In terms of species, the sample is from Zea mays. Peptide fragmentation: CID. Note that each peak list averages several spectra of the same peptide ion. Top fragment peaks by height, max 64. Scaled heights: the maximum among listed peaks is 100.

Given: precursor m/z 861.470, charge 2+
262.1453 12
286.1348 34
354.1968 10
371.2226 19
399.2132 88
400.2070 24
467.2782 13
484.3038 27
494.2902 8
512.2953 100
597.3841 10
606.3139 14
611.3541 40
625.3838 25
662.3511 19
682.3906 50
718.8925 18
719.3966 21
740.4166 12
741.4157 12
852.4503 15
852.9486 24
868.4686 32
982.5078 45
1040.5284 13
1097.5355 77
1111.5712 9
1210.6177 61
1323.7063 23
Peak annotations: y2 (262.1453), b3 (286.1348), a4 (371.2226), b4 (399.2132), a5 (484.3038), b5-H2O (494.2902), b5 (512.2953), a6 (597.3841), y5 (611.3541), b6 (625.3838), y11++ (662.3511), y6 (682.3906), y12++ (718.8925), y12++ 13C (719.3966), b7 (740.4166), precursor-H2O++ (852.4503), precursor-NH3++ (852.9486), y7 (868.4686), y8 (982.5078), b9 (1040.5284), y9 (1097.5355), b10 (1111.5712), b11 (1210.6177), b12 (1323.7063)
Best candidate: GDILLLDNWAVLHSR - 99%
Modified residues: none
Monoisotopic mass: 1720.9261 Da
Intensity explained: 91%
Cleavages seen: 11 of 14
Order taken from the database: G1-I3, S14-R15